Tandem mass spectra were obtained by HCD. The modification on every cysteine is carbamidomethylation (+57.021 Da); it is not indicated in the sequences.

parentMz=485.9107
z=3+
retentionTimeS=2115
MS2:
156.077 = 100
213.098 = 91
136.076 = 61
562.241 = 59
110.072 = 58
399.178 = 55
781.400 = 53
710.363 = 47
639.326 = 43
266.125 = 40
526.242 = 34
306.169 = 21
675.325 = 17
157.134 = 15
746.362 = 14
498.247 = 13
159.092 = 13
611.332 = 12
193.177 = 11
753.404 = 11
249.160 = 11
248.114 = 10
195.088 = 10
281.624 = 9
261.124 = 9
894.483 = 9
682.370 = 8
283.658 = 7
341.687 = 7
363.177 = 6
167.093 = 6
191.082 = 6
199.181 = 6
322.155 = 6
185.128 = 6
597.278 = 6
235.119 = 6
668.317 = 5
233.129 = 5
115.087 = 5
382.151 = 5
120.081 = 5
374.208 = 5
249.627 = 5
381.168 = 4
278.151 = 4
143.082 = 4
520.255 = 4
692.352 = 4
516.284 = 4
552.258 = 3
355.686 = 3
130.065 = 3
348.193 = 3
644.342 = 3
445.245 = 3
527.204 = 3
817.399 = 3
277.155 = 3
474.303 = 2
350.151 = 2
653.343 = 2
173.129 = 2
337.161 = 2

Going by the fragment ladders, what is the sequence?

For precursor m/z 485.9107 and charge 3+: neutral mass 1454.710 Da.

The y series is read from the C-terminus and starts from water plus a proton (19.018):
y1 156.077: +137.059 = H
y2 213.098: +57.021 = G
y3 399.178: +186.080 = W
y4 562.241: +163.063 = Y
y5 675.325: +113.084 = L/I
y6 746.362: +71.037 = A
y7 817.399: +71.037 = A
Delta (MH+ - last y): 638.32 = an unread stretch

b series, reading in from the N-terminus, initial value a proton (1.007):
b 266.125: +265.118 = a gap, perhaps H + Q
b 363.177: +97.052 = P
b 526.242: +163.065 = Y
b 639.326: +113.084 = L/I
b 710.363: +71.037 = A
b 781.400: +71.037 = A
b 894.483: +113.083 = L/I

Combined: <265.118>PYLAALYWGH. These steps give only the mass of each gap. Leu and Ile weigh the same, so both are written L.

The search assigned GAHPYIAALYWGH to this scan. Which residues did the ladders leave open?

GAH accounts for the 265.118 gap (calc. 265.117).
Peptide mass: 1454.710 Da (calculated).

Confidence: 99%
Peak identities:
156.08: y(1) +H
213.10: y(2) +G
399.18: y(3) +W
562.24: y(4) +Y
281.62: y(4)++
675.33: y(5) +L
746.36: y(6) +A
817.40: y(7) +A
266.13: b(3) +GAH
363.18: b(4) +P
526.24: b(5) +Y
639.33: b(6) +I
710.36: b(7) +A
355.69: b(7)++
781.40: b(8) +A
894.48: b(9) +L
195.09: y(2)-H2O
381.17: y(3)-H2O
248.11: b(3)-H2O
692.35: b(7)-H2O
498.25: a(5)
611.33: a(6)
682.37: a(7)
753.40: a(8)
115.09: int(AA-CO)
143.08: int(AA)
157.13: int(IA-CO)
185.13: int(IA)
233.13: int(PY-CO)
235.12: int(HP)
249.16: int(YI-CO)
261.12: int(PY)
277.16: int(YI)
322.16: int(YW-CO)
348.19: int(YIA)
350.15: int(YW)
374.21: int(PYI)
445.25: int(PYIA)
516.28: int(PYIAA)
520.26: int(LYWG)
110.07: imm(H)
136.08: imm(Y)
159.09: imm(W)